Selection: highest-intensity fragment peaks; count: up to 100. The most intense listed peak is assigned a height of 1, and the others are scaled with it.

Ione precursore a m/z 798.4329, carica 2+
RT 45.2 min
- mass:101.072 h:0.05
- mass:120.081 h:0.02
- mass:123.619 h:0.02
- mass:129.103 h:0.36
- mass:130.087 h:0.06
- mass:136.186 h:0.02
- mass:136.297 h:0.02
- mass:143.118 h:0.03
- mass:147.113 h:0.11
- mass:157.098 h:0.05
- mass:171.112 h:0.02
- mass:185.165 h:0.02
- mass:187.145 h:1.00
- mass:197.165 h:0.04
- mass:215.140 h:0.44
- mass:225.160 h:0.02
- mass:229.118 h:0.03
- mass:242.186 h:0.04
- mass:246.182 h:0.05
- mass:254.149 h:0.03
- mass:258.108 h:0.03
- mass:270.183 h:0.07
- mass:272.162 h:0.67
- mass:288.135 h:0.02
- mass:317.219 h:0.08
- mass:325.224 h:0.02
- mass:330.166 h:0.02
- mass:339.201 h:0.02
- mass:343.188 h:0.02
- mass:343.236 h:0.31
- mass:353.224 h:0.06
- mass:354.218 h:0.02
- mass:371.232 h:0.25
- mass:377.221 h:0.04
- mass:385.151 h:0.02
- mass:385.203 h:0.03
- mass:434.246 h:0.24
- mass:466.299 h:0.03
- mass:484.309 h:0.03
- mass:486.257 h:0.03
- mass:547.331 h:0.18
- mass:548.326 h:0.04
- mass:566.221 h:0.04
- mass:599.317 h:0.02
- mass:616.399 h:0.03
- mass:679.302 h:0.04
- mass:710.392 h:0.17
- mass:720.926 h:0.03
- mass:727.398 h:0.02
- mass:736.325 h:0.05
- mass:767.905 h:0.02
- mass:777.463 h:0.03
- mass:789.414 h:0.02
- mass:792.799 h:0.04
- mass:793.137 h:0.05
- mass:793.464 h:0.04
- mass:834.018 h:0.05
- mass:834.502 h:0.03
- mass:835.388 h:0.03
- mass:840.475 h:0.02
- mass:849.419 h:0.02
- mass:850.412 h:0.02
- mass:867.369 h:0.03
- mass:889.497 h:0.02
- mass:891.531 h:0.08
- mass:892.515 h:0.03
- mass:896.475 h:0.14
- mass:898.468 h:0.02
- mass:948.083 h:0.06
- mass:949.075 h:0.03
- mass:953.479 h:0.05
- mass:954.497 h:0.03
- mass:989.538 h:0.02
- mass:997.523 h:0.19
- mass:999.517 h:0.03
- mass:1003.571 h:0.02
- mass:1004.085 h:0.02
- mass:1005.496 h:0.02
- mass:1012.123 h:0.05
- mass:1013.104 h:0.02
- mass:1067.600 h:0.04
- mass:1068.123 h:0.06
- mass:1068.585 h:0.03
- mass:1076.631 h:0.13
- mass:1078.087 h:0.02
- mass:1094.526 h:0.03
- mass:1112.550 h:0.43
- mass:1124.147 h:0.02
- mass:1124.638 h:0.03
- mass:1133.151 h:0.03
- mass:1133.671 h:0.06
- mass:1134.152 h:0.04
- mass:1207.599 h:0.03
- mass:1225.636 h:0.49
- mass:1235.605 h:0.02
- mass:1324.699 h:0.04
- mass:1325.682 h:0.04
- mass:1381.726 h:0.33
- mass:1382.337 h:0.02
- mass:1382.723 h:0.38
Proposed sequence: TLGVIDTWYLGMVK, high
Modified residues: none | Chemical formula: C75H118N16O20S | Precursor mass error: +5.2 ppm | Cleavages seen: 12 of 13 | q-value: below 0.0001 | Protein's organism: Methanococcus maripaludis | Precursor neutral mass: 1594.851 Da
Fragment matches: y1-H2O+ 129.103, y1-NH3+ 130.087, LG-CO internal 143.118, y1+ 147.113, GV internal 157.098, LG internal 171.112, a2+ 187.145, b2+ 215.140, ID internal 229.118, y2+ 246.182, b3-H2O+ 254.149, LGV internal 270.183, b3+ 272.162, TW internal 288.135, IDT internal 330.166, a4+ 343.236, b4-H2O+ 353.224, b4+ 371.232, y3+ 377.221, y4+ 434.246, y5+ 547.331, y6+ 710.392, y7+ 896.475, y8+ 997.523, y9+ 1112.550, y10+ 1225.636, y11+ 1324.699, y12+ 1381.726, y12+ 13C 1382.723

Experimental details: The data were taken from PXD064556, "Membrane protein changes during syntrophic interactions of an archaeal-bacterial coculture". Species in the dataset: Nitratidesulfovibrio vulgaris str. Hildenborough and Methanococcus maripaludis S2. Sample details: material: whole cells; medium: CCMA medium, anaerobic, 37 °C; time: stationary phase. Digestion was done with trypsin. Setup: Orbitrap Exploris 480, HCD.